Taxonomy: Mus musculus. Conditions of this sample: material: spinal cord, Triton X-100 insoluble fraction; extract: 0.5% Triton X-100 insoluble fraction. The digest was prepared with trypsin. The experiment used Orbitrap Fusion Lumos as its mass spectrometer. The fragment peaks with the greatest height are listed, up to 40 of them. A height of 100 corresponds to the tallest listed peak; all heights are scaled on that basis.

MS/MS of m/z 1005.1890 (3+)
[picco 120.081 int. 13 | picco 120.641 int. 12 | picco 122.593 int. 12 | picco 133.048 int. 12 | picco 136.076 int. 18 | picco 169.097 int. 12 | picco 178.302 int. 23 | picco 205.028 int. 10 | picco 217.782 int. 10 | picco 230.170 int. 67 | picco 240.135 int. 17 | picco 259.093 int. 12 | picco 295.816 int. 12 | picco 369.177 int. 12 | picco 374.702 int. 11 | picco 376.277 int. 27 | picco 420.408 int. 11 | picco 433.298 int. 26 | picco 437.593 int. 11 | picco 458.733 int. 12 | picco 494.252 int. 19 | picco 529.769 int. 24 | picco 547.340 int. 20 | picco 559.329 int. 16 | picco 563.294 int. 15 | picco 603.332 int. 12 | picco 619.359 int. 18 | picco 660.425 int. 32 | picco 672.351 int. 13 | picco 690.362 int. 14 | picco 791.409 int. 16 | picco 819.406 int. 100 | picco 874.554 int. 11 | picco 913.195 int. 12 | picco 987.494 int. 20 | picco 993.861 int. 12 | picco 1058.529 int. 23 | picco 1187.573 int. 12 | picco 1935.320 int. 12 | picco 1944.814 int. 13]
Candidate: (tmt)-AQSSSEPAAEEYTLMSIDTIINGK(tmt) (90%)
Calculated monoisotopic mass: 3012.5367 Da | Precursor mass error: +2.8 ppm | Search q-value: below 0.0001 | Source protein: Glutamate--cysteine ligase catalytic subunit (Gclc, P97494) | Location: 504-527 | Species: Mus musculus | Measured neutral mass: 3012.545 Da
Annotation: imm Y (136.076); int. PA (169.097); intact tag (230.170); int. PAA (240.135); int. EE (259.093); int. EPAA (369.177); y1 (376.277); y2 (433.298); y3 (547.340); b4 (603.332); y4 (660.425); b5-H2O (672.351); b5 (690.362); a6 (791.409); b6 (819.406); y6 (874.554); b8 (987.494); b9 (1058.529); b10 (1187.573)